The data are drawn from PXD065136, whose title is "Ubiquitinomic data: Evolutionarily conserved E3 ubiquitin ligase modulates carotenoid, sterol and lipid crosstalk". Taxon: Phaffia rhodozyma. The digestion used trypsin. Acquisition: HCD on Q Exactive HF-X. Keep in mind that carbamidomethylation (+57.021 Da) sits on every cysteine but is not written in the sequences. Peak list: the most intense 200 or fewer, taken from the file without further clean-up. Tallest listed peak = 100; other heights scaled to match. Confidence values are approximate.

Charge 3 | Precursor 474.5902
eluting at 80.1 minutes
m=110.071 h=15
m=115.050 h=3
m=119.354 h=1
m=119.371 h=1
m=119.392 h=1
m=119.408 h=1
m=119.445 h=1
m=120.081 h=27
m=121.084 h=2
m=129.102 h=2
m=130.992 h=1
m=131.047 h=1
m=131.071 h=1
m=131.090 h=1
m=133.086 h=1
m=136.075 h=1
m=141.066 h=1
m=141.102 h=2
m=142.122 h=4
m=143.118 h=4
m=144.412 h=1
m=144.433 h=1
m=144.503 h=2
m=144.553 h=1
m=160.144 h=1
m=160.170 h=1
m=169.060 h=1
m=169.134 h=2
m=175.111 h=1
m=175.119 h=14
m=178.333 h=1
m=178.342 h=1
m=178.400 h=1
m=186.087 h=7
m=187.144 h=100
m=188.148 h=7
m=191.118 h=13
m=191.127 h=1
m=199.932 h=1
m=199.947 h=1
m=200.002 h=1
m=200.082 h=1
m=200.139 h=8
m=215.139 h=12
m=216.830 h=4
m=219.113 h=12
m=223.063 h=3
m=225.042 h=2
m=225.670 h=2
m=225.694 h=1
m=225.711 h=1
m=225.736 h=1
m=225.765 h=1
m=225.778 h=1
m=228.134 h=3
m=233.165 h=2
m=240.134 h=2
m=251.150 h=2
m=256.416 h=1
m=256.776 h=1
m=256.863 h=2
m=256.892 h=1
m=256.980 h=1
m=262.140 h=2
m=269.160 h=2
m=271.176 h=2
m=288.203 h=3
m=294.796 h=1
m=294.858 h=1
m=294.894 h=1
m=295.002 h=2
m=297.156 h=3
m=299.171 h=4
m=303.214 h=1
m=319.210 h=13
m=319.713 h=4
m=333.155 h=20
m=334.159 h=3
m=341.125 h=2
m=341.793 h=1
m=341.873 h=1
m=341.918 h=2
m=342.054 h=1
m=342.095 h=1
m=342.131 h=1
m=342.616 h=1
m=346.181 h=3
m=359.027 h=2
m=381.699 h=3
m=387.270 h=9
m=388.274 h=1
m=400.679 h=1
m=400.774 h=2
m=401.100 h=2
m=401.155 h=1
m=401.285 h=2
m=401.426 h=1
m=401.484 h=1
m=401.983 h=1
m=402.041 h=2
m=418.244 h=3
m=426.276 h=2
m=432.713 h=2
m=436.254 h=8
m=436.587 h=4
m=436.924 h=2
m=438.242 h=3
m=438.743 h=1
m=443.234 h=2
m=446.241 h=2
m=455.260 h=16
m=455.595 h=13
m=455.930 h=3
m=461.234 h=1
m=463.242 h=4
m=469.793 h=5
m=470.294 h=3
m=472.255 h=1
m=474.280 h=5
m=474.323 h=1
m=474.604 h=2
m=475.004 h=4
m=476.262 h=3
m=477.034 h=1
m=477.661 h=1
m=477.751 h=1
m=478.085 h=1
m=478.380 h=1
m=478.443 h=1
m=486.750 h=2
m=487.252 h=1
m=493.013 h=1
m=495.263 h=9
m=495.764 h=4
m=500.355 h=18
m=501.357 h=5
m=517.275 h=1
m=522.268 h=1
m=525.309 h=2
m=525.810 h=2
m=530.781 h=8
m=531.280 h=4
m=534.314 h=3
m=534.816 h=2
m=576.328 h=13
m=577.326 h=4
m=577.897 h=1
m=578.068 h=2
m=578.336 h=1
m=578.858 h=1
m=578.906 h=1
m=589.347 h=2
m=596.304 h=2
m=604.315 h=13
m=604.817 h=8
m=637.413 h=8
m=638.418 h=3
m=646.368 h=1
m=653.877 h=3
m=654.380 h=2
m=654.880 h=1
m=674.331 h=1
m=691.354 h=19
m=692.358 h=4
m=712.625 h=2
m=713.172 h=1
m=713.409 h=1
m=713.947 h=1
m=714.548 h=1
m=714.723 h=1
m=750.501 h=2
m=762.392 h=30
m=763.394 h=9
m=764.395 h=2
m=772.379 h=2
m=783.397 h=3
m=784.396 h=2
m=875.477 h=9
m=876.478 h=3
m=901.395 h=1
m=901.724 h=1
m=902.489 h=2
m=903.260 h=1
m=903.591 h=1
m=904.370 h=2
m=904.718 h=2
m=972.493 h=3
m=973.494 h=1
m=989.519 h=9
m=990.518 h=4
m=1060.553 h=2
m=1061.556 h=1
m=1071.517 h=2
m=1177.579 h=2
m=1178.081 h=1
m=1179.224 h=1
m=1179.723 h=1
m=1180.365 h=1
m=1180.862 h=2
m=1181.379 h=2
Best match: TIFANLADICKR (99%)
PTMs: only the fixed ones
Calculated mass: 1420.7497 Da
Explained intensity: 53%
Cleavages seen: 10 of 11
Organism: Phaffia rhodozyma
Order not shown by the fragments: T1-I2
Ions assigned:
175.12: y1
303.21: y2
463.24: y3
576.33: y4
691.35: y5
346.18: y5++
762.39: y6
381.70: y6++
875.48: y7
438.24: y7++
989.52: y8
495.26: y8++
1060.55: y9
530.78: y9++
604.32: y10++
215.14: b2
674.33: y5-NH3
972.49: y8-NH3
486.75: y8-NH3++
522.27: y9-NH3++
187.14: a2
186.09: internal-AN
191.12: internal-FA-CO
200.14: internal-NL-CO
219.11: internal-FA
228.13: internal-NL
299.17: internal-ANL
333.16: internal-FAN
446.24: internal-IFAN
120.08: immonium F
121.08: immonium F iso1
188.15: a2 iso1
334.16: internal-FAN iso1
438.74: y7++ iso1
487.25: y8-NH3++ iso1
495.76: y8++ iso1
531.28: y9++ iso1
577.33: y4 iso1
604.82: y10++ iso1
692.36: y5 iso1
763.39: y6 iso1
764.40: y6 iso2
876.48: y7 iso1
973.49: y8-NH3 iso1
990.52: y8 iso1
1061.56: y9 iso1